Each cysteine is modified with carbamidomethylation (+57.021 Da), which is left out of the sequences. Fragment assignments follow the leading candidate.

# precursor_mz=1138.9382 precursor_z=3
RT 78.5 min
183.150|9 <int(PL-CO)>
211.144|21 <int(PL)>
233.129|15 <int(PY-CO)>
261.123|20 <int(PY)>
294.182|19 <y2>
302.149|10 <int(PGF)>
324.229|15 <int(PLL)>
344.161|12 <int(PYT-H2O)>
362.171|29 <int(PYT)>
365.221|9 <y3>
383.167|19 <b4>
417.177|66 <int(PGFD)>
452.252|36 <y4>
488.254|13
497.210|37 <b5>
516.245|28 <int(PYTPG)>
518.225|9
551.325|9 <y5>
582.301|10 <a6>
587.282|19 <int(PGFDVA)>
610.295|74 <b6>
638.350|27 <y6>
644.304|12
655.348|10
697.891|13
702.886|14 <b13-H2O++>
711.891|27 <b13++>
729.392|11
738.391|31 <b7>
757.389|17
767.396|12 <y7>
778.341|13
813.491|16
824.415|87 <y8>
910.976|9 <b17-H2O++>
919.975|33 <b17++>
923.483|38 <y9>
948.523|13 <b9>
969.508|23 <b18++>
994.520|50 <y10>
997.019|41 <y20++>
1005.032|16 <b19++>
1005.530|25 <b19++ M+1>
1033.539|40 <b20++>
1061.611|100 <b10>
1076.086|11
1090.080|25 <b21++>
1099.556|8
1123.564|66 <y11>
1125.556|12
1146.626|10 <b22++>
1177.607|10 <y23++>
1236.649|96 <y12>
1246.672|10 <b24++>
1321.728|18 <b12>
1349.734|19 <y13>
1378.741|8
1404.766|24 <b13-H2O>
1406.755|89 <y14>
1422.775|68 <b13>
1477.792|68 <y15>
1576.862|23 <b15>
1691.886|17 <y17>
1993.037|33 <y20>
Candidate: SGTHNIKPLLPYTPGFDVAGIIEAVGESVSAFK, firm, 99%
Modifications: none; Formula: C157H244N38O47; Calculated mass: 3413.7871 Da; Error: +1.7 ppm; Intensity explained: 91%; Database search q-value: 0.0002; Source protein: Zeta-crystallin (CRYZ, O97764); Position in protein: 56-88; Taxon: Bos taurus; Measured neutral mass: 3413.793 Da; Order not fixed by the main ion series: S1-H4, P8-L9, P11-Y12, P14-G15, F32-K33

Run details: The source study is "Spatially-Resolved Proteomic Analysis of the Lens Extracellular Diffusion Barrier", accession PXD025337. The sample was obtained from Bos taurus. Recorded for this sample: material: lens cortex (laser capture microdissected). Proteolytic enzyme: trypsin. Measured on Q Exactive Plus (HCD).